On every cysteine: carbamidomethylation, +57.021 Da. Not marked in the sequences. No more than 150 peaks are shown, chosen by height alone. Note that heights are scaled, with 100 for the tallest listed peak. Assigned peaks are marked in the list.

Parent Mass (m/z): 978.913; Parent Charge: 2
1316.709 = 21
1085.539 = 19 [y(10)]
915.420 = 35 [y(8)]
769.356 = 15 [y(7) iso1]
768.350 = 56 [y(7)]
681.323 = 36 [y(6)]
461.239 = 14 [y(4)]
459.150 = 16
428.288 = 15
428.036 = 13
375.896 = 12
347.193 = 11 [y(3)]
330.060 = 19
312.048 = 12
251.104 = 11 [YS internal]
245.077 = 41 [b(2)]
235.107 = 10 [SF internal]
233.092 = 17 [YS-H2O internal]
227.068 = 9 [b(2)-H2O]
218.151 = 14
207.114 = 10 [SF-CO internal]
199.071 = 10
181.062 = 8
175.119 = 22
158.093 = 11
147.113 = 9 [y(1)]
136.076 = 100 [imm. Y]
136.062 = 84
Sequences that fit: {"EDYSFDDGLFSGYNAEK": 0.99}
PTMs: none; Calculated mass: 1955.8061 Da; Share of listed intensity explained: 61%; Precursor neutral mass: 1955.811 Da

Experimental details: Derived from Klebsiella pneumoniae. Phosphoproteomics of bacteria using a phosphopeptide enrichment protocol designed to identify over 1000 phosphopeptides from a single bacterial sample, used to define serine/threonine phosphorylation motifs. The sample: extract: phosphopeptide enrichment. The protease used was trypsin. The mass spectrometer used for acquisition was TripleTOF 5600.